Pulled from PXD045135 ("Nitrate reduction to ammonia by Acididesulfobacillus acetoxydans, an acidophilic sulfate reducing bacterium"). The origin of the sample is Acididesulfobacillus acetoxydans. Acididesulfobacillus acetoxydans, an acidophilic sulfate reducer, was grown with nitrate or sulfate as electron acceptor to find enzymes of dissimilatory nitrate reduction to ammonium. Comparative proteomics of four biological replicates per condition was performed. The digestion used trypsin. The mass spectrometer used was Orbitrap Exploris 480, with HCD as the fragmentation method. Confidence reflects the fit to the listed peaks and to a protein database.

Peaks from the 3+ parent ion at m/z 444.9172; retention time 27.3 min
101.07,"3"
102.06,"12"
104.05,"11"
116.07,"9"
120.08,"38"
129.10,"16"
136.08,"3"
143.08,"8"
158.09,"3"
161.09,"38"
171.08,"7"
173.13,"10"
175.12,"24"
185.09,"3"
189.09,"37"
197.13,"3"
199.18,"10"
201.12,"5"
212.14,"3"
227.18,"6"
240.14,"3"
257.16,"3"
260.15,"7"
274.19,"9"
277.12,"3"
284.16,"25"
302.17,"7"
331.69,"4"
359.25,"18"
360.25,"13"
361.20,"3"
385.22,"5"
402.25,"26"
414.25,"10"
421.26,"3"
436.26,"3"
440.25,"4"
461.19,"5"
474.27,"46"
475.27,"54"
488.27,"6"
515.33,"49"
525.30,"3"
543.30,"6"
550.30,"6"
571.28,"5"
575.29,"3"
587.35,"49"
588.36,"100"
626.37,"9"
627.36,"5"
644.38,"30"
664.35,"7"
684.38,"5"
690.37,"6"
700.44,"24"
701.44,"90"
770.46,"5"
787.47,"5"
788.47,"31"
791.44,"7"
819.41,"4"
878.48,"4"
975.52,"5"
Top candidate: REIDGLVEFVR
Reliability: probable
Calculated mass: 1331.7197 Da
Precursor mass error: +7.5 ppm
Bonds covered: 6 of 10
Protein: Aspartate--tRNA(Asp/Asn) ligase (aspS, A0A8S0WGA1)
Residues: 339-349
Protein's organism: Acididesulfobacillus acetoxydans
Order taken from the database: R1-G5
Peak assignments:
120.08 imm. F
175.12 y(1)
102.06 imm. E
274.19 y(2)
550.30 y(4)
571.28 b(5)
684.38 b(6)
421.26 y(3)
257.16 y(2)-17
158.09 y(1)-17
Apparently also in the isolation window: MKVPSFELQVR/3 at m/z 445.25, with b(2) 260.15, y(3) 402.25, y(4) 515.33, b(5) 543.30, y(5) 644.38, b(6) 690.37, y(6) 791.44, b(7) 819.41, y(7) 878.48